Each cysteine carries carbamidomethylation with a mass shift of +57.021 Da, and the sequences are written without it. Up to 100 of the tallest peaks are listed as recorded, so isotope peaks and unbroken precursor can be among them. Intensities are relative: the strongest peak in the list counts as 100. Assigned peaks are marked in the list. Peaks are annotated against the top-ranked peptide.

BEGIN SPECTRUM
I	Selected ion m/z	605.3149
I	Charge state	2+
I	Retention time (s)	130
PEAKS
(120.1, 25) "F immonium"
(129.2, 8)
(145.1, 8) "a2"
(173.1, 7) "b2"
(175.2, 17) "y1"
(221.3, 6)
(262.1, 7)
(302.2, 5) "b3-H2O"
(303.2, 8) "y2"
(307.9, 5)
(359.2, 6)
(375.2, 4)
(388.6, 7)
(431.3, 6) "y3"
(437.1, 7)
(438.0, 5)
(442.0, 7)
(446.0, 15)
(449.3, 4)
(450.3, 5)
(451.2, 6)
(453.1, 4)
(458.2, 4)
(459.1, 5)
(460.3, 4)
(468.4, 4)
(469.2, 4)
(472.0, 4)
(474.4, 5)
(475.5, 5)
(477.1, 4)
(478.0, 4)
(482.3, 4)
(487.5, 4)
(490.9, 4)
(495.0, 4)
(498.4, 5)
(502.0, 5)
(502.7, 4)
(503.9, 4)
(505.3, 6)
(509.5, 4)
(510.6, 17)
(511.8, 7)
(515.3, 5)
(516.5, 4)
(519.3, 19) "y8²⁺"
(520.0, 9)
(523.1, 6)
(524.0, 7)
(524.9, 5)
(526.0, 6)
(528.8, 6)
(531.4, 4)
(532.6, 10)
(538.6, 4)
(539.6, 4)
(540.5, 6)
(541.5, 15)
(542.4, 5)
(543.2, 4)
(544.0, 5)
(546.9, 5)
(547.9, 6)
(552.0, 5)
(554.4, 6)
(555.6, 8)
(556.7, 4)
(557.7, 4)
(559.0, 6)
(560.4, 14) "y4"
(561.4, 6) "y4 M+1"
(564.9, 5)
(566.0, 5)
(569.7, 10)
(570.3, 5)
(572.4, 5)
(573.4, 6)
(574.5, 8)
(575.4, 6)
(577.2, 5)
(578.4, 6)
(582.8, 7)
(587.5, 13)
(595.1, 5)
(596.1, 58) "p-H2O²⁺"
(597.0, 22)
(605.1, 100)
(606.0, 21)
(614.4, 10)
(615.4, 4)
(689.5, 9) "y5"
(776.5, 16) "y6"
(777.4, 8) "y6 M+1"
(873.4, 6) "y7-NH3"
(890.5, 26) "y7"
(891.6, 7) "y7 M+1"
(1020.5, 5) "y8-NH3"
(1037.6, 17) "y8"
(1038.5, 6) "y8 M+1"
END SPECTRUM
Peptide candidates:
1) ATFNSEEKKR (confidence 99%)
Mods: none; Precursor mass error: +0.2 ppm; Explained intensity: 31%; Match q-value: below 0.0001; Protein: 2-oxoglutarate dehydrogenase E1 component (sucA, P0AFG5); Residues: 193-202; Protein's organism: Escherichia coli; Observed mass: 1208.615 Da; Stretches of unproven order: A1-T2

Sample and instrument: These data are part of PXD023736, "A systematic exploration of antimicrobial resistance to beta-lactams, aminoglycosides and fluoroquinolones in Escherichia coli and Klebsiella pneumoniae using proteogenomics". Biological source: Escherichia coli. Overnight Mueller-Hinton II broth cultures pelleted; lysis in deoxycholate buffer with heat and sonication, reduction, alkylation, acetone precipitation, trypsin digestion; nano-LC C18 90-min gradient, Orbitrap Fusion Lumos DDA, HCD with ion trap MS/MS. Sample details: material: cell pellet; medium: Mueller-Hinton II broth; time: overnight culture. Cleaved with trypsin. Which instrument and fragmentation? Orbitrap Fusion Lumos and HCD. Fragments were measured at unit resolution, so match them within 0.5 m/z.